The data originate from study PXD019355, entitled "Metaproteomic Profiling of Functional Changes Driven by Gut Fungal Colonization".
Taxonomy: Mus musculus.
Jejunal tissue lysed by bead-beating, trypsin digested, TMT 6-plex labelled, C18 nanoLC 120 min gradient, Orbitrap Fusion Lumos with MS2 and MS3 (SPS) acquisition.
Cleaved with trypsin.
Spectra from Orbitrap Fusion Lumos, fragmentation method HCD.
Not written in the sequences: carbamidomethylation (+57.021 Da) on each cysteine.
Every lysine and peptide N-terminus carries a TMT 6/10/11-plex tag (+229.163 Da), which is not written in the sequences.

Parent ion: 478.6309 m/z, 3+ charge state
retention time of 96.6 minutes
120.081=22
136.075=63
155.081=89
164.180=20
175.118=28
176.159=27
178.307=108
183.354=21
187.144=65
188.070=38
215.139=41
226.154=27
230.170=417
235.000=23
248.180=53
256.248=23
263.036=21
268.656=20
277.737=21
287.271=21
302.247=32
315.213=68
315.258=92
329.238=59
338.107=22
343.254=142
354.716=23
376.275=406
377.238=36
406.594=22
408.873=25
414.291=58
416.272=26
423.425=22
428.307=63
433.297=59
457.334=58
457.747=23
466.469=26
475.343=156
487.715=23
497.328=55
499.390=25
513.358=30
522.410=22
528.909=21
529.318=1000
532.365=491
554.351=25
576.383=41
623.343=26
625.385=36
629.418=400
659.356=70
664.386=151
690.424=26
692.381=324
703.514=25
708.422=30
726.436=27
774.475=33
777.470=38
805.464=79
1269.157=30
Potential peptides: {"IADYLPGVK": "99%"}
PTMs: only the fixed ones; Calculated mass: 1432.8695 Da; Precursor error: +0.9 ppm; Matched intensity: 72%; Bonds covered: 8 of 8; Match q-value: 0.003; Protein match: Monocarboxylate transporter 10 (Slc16a10, Q3U9N9); Residues: 346-354; Protein's organism: Mus musculus; Precursor neutral mass: 1432.871 Da; Order taken from the database: none
Marked peaks: 376.275 y1, 475.343 y2, 532.365 y3, 629.418 y4, 315.213 y4++, 343.254 b1, 414.291 b2, 529.318 b3, 692.381 b4, 805.464 b5, 457.334 y2-H2O, 315.258 a1, 664.386 a4, 777.470 a5, 155.081 int PG, 136.075 imm Y, 230.170 tag ion